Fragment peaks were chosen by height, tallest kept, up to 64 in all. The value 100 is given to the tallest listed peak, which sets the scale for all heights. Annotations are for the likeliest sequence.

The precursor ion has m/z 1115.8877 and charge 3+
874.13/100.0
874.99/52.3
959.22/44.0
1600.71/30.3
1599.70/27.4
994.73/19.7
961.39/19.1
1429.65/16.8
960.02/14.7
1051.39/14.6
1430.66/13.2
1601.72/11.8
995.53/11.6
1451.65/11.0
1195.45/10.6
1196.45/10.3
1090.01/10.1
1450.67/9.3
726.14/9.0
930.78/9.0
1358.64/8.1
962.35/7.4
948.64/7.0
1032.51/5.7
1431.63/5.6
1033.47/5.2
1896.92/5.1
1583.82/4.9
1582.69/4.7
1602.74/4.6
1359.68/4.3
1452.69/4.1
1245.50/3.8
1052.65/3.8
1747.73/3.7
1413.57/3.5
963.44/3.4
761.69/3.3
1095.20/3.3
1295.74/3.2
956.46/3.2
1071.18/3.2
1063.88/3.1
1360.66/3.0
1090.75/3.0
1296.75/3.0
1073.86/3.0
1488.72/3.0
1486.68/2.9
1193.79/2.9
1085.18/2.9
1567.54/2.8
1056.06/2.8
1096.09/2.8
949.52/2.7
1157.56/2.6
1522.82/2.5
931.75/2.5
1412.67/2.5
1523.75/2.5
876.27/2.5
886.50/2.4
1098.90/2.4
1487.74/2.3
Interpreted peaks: 961.39 y(9), 1032.51 y(10) +A, 1195.45 y(11) +Y, 1450.67 y(14) +PSA, 726.14 y(14)++, 874.13 y(17)++ +PQA, 930.78 y(18)++ +L, 959.22 y(19)++ +G, 994.73 y(20)++ +A, 1051.39 y(21)++ +L, 1295.74 y(26)++, 956.46 b(9), 1245.50 b(12) +SAM, 1358.64 b(13) +L, 1429.65 b(14) +A, 1486.68 b(15) +G, 1599.70 b(16) +L, 948.64 b(19)++ +PQA, 1157.56 b(23)++, 1600.71 b(32)++, 1412.67 b(14)-NH3, 1582.69 b(16)-NH3, 962.35 y(9) isotope, 1359.68 b(13) isotope, 1430.66 b(14) isotope, 1487.74 b(15) isotope, 1583.82 b(16)-NH3 isotope
Top hit: NVSDLNLAESAMLAGLPQAPSAYAPNANFEAAK
Conf.: 0.90
Mods: none
Chemical formula: C146H229N39O49S
Calculated monoisotopic mass: 3344.6347 Da
Explained intensity: 64%
Bonds covered: 12 of 32
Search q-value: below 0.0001
Residues the ladder does not order: N1-L7, A8-E9, S10-M12, P17-A19, P20-A22, P25-A32

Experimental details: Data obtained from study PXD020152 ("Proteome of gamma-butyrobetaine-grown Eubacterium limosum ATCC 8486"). Biological source: Eubacterium limosum. Cells lysed (RIPA, urea/thiourea), TCA precipitated, reduced, alkylated, trypsin digested; online 2D LC (high-pH C18 in 8 fractions, then low-pH C18) on Orbitrap Fusion, data-dependent MS/MS. The sample: strain: ATCC 8486; genome: CP019962.1; material: cells; treatment: gamma-butyrobetaine as growth substrate; dose: 50 mM; medium: defined anaerobic low salt medium. The protease used was trypsin. MS/MS acquired on Orbitrap Fusion. The fragment scans are low resolution (about ±0.5 m/z).